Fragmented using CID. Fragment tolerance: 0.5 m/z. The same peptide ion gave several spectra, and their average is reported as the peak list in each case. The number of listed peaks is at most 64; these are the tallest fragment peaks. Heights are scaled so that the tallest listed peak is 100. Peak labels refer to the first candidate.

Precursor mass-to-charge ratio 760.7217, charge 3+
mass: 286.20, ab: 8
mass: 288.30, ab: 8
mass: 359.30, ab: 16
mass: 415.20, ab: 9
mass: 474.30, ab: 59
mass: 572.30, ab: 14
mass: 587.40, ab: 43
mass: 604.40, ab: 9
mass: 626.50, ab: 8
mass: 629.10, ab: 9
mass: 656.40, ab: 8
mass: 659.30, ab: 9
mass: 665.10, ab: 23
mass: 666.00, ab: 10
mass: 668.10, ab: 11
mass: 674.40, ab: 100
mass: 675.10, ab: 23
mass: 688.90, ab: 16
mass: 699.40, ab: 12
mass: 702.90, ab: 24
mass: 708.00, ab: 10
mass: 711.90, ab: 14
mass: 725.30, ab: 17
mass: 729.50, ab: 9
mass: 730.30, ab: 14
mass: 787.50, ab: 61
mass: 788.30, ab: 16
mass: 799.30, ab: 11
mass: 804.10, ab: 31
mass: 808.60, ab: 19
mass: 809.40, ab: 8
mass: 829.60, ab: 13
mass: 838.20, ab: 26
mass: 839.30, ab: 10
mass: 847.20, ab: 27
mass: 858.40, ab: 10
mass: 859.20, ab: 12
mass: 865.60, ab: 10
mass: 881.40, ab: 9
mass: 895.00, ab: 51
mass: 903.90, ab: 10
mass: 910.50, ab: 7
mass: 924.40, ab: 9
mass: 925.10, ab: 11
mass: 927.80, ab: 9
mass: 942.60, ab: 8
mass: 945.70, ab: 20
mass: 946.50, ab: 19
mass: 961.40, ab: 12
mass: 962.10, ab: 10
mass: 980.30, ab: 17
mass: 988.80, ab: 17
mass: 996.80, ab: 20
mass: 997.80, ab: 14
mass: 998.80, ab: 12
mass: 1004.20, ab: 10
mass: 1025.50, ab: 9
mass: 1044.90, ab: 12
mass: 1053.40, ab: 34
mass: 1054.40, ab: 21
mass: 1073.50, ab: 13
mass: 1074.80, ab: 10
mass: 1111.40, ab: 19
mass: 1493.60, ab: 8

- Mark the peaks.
  286.20 b2, 288.30 y2, 359.30 y3, 415.20 b3, 474.30 y4, 587.40 y5, 604.40 b10 2+, 656.40 y6-H2O, 659.30 b11-H2O 2+, 674.40 y6, 699.40 y13-H2O 2+, 702.90 b12-H2O 2+, 711.90 b12 2+, 787.50 y7, 804.10 b14 2+, 808.60 y15 2+, 858.40 y8, 895.00 b16-H2O 2+, 903.90 b16 2+, 945.70 y9, 961.40 b17 2+, 1053.40 b19 2+, 1073.50 y10, 1493.60 b13

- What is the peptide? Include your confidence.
  VWESYVTDNLQSALSLDALR
Reliability: 0.99

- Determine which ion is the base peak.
  m/z 674.40 corresponds to y6, i.e. the last 6 residues (SLDALR), charge 1+.

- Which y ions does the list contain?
  y2, y3, y4, y5, y6, y7, y8, y9, y10 and y15.